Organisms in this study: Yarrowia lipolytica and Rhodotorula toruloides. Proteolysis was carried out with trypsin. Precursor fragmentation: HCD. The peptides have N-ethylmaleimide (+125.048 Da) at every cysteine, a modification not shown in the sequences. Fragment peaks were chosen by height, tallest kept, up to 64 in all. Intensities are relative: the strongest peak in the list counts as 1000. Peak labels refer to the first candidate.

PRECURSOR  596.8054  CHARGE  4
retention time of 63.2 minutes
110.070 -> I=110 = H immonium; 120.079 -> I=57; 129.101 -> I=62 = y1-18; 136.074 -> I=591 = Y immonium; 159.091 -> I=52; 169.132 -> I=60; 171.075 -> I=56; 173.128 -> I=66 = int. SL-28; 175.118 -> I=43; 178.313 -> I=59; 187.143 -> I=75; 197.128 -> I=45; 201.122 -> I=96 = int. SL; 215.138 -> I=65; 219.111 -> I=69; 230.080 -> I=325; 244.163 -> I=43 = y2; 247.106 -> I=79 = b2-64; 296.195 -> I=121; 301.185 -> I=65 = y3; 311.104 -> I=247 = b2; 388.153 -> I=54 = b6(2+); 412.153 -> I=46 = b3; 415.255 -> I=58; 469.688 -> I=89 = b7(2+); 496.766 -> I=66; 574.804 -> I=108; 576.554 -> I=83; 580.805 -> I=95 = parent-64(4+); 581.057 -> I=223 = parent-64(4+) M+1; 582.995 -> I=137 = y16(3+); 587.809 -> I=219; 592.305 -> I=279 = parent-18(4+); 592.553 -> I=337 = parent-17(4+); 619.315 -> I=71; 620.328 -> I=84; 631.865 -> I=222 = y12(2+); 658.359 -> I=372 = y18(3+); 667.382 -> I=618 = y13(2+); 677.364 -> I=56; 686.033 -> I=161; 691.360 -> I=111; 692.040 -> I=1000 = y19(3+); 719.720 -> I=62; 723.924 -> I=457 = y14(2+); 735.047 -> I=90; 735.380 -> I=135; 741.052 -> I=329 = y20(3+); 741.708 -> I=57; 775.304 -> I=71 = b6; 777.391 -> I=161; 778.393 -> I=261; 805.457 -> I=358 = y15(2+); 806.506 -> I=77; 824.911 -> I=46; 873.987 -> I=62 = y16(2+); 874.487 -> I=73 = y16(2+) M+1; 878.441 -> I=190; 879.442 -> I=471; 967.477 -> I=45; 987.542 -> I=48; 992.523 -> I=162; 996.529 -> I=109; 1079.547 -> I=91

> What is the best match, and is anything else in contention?
- YM(ox)TPEHYLASLRPPNPSLGPK: 0.99